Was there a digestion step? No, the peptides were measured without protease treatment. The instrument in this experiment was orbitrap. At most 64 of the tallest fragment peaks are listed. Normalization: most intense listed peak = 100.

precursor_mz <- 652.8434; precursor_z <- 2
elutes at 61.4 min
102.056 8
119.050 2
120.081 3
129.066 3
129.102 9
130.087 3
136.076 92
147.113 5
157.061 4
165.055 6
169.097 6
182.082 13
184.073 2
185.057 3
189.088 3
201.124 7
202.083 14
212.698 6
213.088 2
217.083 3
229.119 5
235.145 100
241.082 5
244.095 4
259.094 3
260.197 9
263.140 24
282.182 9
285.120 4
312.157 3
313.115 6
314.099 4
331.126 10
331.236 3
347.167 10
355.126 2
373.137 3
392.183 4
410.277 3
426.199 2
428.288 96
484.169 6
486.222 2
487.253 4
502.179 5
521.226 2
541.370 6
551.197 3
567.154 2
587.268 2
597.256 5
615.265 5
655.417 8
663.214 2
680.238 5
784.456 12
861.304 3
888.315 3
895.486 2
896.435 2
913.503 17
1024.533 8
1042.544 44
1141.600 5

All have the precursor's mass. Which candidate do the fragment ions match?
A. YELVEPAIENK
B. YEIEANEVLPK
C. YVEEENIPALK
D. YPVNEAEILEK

Candidate C.

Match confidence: 99%
Peaks accounted for:
| m/z | ion |
|---|---|
| 102.056 | E immonium |
| 129.102 | y1-H2O |
| 130.087 | y1-NH3 |
| 136.076 | Y immonium |
| 147.113 | y1 |
| 169.097 | int. PA |
| 201.124 | int. VE-CO |
| 229.119 | int. VE |
| 235.145 | a2 |
| 241.082 | int. EE-H2O |
| 244.095 | int. EN |
| 259.094 | int. EE |
| 260.197 | y2 |
| 263.140 | b2 |
| 282.182 | int. IPA |
| 331.236 | y3 |
| 355.126 | int. EEN-H2O |
| 373.137 | int. EEN |
| 392.183 | b3 |
| 410.277 | y4-H2O |
| 428.288 | y4 |
| 486.222 | int. EENI |
| 502.179 | int. EEEN |
| 521.226 | b4 |
| 541.370 | y5 |
| 655.417 | y6 |
| 784.456 | y7 |
| 895.486 | y8-H2O |
| 913.503 | y8 |
| 1024.533 | y9-H2O |
| 1042.544 | y9 |
| 1141.600 | y10 |